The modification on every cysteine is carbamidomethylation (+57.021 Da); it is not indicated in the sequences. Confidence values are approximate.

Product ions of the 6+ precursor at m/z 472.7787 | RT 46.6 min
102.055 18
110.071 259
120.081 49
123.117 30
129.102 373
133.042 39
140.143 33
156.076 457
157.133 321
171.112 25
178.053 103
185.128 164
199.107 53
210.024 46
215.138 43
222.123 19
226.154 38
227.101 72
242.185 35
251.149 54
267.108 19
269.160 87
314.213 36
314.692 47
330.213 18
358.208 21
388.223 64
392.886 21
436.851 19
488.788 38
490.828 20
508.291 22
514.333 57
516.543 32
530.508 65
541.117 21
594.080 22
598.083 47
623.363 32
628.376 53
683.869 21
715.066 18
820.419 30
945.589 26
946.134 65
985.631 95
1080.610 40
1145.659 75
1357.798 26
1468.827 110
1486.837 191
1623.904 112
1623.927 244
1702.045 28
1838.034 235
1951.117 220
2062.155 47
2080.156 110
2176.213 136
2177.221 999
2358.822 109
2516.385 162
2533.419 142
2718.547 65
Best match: IAIKQTPELTLHEIVCPKKLHILH
Confidence in the match: confident
PTMs: only the fixed ones | Intensity explained: 67% | Order not shown by the fragments: I3-T6, T10-L11, I14-V15, P17-I22
Peak assignments: 102.06: imm. E, 110.07: imm. H, 133.04: imm. C(cam), 156.08: y1, 157.13: a2, 171.11: internal TP-CO, 185.13: b2, 199.11: internal TP, 215.14: internal LT, 226.15: internal PK, 227.10: internal PE, 242.19: internal IK, 251.15: y2-H2O, 267.11: internal HE, 269.16: y2, 358.21: internal KQT, 488.79: b9-H2O^2+, 985.63: y8, 1080.61: y18-NH3^2+, 1145.66: y9, 1357.80: y11, 1468.83: y12-H2O, 1486.84: y12, 1623.90: y13, 1838.03: y15, 1951.12: y16, 2062.16: y17-H2O, 2080.16: y17, 2177.22: y18, 2516.39: y21-H2O, 2718.55: y23

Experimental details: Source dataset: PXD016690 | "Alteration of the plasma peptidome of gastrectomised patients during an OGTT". Organism of origin: Homo sapiens. The sample: material: blood plasma; extract: acetonitrile precipitation and HLB solid-phase extraction (peptides). Peptides analyzed as is, no protease digest. Which instrument? Q Exactive.